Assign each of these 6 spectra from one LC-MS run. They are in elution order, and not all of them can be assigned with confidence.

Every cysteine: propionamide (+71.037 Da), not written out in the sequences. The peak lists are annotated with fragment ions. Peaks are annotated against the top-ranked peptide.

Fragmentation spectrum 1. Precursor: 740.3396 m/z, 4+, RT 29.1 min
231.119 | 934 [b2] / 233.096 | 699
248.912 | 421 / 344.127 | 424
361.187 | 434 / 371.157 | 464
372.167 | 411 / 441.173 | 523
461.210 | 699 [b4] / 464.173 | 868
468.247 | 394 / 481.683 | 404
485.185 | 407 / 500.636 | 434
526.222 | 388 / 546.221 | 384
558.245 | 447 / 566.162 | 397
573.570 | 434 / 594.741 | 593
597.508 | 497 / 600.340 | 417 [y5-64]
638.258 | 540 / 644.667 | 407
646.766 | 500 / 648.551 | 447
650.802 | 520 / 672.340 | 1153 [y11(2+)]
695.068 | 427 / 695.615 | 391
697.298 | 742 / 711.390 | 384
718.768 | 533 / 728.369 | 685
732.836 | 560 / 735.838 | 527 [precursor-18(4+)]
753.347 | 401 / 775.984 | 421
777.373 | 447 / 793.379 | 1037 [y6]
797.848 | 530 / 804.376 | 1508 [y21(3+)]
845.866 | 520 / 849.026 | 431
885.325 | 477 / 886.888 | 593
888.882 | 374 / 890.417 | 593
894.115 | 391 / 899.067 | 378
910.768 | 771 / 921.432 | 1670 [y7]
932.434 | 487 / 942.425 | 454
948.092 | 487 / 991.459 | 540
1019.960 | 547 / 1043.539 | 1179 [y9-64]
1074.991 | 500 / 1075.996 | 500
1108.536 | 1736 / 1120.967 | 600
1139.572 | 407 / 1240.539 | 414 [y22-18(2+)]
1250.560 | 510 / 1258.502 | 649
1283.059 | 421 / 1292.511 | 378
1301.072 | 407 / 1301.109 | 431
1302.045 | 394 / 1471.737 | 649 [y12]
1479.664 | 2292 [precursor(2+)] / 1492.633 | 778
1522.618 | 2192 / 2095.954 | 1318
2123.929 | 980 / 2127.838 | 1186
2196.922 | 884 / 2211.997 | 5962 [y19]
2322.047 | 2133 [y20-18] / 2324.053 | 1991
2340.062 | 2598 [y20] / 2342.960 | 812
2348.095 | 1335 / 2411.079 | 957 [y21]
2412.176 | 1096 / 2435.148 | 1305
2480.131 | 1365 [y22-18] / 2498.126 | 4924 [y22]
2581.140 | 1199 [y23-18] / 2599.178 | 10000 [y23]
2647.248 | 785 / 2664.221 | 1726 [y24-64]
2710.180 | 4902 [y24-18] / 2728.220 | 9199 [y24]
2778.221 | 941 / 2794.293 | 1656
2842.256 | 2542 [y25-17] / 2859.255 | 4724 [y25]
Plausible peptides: {"VMETSAQSSGDHQEQHVSVQEM(ox)QELK": "90%"}
Chemical formula: C119H192N36O48S2
Explained intensity: 57%
Cleavages seen: 11 of 25
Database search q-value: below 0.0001
Taxon: Homo sapiens
Order not shown by the fragments: S8-E14, H16-V19, E21-K26

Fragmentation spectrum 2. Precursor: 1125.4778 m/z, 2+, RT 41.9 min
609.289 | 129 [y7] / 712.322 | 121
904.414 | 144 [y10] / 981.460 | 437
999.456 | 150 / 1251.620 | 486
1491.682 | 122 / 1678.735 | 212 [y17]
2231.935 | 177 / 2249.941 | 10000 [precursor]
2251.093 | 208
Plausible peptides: {"(ac)-ADVEDGEETCALASHSGSSGSK": "60%"}

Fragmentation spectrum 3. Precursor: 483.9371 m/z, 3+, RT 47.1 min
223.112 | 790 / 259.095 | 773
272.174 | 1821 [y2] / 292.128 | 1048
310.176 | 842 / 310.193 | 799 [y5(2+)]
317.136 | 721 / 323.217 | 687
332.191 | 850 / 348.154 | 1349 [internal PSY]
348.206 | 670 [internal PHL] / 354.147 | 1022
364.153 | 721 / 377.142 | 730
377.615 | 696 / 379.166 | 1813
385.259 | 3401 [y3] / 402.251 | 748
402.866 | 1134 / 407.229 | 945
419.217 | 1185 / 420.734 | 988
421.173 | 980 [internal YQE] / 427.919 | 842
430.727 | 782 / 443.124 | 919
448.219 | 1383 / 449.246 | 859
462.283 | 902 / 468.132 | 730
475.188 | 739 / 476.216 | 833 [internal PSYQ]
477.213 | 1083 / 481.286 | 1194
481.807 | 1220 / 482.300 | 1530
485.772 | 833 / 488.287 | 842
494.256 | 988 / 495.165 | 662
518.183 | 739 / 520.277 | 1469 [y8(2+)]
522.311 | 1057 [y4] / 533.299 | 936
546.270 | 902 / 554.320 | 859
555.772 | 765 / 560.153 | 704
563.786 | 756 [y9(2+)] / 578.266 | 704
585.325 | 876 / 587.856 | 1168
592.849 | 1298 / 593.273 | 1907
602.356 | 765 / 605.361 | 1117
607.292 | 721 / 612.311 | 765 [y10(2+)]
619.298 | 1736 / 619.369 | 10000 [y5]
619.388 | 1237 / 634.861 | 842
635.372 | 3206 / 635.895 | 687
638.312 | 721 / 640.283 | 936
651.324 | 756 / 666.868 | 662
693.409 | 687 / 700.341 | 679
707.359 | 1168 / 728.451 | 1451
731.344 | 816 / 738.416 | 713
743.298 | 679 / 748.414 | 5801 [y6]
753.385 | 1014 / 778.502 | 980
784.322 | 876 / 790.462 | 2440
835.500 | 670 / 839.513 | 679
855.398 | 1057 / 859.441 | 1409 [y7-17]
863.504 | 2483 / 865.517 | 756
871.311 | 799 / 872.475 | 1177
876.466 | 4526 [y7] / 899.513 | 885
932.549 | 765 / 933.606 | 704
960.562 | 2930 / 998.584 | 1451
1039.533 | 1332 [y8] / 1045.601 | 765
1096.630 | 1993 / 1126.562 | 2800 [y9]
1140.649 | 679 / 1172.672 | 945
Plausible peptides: {"ILPSYQEPHLPR": "99%"}
Chemical formula: C67H104N18O18
Explained intensity: 32%
Cleavages seen: 9 of 11
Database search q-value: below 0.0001
Taxon: Homo sapiens
Order not shown by the fragments: P11-R12

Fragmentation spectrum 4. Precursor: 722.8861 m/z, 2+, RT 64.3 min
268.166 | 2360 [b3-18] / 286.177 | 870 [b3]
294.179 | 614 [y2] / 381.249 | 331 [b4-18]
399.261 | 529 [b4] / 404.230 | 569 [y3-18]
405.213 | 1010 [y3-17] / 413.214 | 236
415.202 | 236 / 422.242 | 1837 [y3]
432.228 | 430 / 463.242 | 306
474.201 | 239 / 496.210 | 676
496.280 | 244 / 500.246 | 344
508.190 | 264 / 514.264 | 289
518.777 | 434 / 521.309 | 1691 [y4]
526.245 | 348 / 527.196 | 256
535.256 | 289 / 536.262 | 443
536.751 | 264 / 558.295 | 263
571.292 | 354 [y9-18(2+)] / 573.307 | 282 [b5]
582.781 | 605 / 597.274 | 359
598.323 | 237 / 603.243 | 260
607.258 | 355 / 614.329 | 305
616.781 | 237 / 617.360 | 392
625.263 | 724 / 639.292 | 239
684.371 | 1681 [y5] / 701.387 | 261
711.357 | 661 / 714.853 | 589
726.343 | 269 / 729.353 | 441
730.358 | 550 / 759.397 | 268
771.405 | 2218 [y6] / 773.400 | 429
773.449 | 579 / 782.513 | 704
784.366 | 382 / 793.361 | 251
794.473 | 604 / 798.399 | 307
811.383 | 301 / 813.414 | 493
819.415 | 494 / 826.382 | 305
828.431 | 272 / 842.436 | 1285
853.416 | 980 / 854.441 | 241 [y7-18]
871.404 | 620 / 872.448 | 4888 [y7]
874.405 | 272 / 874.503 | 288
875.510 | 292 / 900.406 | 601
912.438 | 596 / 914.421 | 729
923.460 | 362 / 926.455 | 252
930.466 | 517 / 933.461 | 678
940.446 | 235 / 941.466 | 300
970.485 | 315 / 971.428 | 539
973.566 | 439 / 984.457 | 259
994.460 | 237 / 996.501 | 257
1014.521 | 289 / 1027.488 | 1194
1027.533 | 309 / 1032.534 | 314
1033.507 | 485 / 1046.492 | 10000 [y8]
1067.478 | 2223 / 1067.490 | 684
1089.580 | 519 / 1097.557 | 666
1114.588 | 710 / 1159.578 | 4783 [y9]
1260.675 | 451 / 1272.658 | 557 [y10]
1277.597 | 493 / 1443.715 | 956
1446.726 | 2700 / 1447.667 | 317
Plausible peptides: {"ATILCTSYVQFK": "99%"}
Chemical formula: C66H105N15O19S
Explained intensity: 47%
Cleavages seen: 9 of 11
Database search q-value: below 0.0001
Taxon: Homo sapiens
Order not shown by the fragments: A1-T2, F11-K12

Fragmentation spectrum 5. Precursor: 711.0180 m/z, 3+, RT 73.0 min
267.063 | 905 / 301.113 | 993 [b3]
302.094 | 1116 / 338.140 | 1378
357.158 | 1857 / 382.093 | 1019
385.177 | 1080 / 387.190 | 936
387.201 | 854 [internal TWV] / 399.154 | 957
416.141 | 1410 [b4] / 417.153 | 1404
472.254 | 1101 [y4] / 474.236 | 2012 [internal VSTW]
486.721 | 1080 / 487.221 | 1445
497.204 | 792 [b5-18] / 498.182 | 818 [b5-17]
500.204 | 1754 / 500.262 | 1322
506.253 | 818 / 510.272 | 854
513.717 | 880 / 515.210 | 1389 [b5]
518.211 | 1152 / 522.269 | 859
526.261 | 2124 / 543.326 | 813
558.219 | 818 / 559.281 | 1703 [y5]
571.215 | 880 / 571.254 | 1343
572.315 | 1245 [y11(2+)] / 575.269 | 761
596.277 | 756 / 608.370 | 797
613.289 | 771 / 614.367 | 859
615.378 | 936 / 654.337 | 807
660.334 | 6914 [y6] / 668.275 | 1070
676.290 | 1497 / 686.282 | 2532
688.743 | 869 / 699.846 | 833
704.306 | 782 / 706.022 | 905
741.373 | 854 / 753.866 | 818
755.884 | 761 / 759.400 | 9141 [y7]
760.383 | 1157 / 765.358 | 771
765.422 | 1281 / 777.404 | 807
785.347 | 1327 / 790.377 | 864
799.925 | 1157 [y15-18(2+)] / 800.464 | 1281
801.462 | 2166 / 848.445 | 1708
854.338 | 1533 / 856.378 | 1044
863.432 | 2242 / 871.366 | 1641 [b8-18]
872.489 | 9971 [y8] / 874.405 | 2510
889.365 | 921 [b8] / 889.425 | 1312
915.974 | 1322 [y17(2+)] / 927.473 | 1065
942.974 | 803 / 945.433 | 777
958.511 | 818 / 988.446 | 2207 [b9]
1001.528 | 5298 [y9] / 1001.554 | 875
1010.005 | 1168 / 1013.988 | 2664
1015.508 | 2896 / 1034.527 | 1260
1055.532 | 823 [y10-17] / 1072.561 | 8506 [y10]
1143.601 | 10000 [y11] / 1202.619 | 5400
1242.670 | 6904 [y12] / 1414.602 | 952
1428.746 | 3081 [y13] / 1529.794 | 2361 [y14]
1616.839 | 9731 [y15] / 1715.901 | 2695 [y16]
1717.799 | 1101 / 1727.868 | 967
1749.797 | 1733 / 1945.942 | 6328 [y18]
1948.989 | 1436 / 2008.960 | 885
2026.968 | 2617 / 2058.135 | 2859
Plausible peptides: {"NADDVSTWVAAEIVTSHTSK": "99%"}
Chemical formula: C91H143N25O34
Explained intensity: 52%
Cleavages seen: 15 of 19
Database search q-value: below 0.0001
Taxon: Homo sapiens
Order not shown by the fragments: N1-A2, H17-K20

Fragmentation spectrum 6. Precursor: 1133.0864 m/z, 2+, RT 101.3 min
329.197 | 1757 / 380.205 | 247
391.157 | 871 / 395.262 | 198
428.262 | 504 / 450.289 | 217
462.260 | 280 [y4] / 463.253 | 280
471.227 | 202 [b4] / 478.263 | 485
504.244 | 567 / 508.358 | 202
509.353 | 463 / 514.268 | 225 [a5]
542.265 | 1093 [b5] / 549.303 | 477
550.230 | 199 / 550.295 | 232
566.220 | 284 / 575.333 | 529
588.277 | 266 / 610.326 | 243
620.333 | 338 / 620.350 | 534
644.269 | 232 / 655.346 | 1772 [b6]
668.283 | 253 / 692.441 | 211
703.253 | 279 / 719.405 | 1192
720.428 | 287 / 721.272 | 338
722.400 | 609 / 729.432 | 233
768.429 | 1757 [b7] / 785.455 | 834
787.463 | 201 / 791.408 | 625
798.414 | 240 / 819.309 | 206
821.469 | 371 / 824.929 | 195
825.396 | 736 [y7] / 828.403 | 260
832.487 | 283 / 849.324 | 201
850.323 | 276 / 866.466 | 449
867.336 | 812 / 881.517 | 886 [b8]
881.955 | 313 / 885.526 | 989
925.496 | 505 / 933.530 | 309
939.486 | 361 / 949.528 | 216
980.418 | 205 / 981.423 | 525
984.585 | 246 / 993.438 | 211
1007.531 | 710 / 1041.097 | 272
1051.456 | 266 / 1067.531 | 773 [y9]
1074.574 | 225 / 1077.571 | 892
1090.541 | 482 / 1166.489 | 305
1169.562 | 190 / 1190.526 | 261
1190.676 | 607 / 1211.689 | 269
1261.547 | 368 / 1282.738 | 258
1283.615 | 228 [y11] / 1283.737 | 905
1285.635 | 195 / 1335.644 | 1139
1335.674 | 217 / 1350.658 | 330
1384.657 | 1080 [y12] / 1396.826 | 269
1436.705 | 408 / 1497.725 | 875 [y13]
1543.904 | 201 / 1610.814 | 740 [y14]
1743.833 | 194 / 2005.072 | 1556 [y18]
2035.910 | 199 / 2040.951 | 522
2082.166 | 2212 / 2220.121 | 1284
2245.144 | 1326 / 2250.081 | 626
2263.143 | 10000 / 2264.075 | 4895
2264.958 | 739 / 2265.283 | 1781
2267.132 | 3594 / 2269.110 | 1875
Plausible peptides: {"MEPIAIIITDTEISEFDVTK": "99%"}
Chemical formula: C101H165N21O35S
Explained intensity: 17%
Cleavages seen: 10 of 19
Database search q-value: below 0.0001
Taxon: Homo sapiens
Order not shown by the fragments: M1-E2, P3-I4, D10-T11, E12-I13, S14-F16, D17-K20

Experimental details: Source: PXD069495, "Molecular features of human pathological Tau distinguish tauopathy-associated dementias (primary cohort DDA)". Source organism: Homo sapiens. Experimental condition: material: cerebral cortex; clinical group: chronic traumatic encephalopathy; extract: sarkosyl-insoluble fraction. The sample was digested using trypsin. MS used: timsTOF Pro.